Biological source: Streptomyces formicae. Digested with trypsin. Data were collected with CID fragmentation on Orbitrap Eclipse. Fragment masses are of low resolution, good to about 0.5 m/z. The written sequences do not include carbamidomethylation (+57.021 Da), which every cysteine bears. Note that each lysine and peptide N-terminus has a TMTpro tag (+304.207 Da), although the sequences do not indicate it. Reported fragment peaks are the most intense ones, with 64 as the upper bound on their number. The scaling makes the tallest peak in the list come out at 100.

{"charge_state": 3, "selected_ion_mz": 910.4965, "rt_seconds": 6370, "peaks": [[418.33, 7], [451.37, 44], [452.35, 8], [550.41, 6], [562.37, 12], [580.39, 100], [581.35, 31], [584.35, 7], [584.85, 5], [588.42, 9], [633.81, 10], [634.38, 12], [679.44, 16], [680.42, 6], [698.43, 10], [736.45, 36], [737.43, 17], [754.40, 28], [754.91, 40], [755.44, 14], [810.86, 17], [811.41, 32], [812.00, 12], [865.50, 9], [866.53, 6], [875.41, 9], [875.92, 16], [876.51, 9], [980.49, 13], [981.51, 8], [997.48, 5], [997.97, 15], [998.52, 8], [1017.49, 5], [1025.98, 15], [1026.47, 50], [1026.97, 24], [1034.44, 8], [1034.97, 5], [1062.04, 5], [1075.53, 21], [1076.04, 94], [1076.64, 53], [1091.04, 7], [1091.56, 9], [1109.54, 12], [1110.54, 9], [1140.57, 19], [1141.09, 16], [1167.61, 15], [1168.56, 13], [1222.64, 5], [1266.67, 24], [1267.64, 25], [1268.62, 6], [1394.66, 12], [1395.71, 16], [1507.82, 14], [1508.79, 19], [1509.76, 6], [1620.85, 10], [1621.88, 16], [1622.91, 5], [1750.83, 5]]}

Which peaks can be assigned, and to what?
451.37 (y1 +K), 580.39 (y2 +E), 679.44 (y3 +V), 736.45 (y4 +G), 865.50 (y5 +E), 980.49 (y6 +D), 1109.54 (y7 +E), 1222.64 (y8 +L), 418.33 (b1 +L), 588.42 (b3 +GI), 1167.61 (b8), 584.35 (b8++), 1266.67 (b9 +V), 633.81 (b9++), 1394.66 (b10 +Q), 1507.82 (b11 +L), 754.91 (b11++), 1620.85 (b12 +L), 811.41 (b12++), 875.92 (b13++ +E), 997.97 (b15++ +DE), 1026.47 (b16++ +G), 1076.04 (b17++ +V), 1140.57 (b18++ +E), 562.37 (y2-H2O), 1091.56 (y7-H2O), 452.35 (y1 M+1), 581.35 (y2 M+1), 680.42 (y3 M+1), 737.43 (y4 M+1), 981.51 (y6 M+1), 1110.54 (y7 M+1), 1168.56 (b8 M+1)

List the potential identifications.
LGISYDDVVQLLEDEGVEK, probability 0.99

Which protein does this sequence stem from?
Transaldolase (tal, A0A291Q5R4), residues 330 to 348.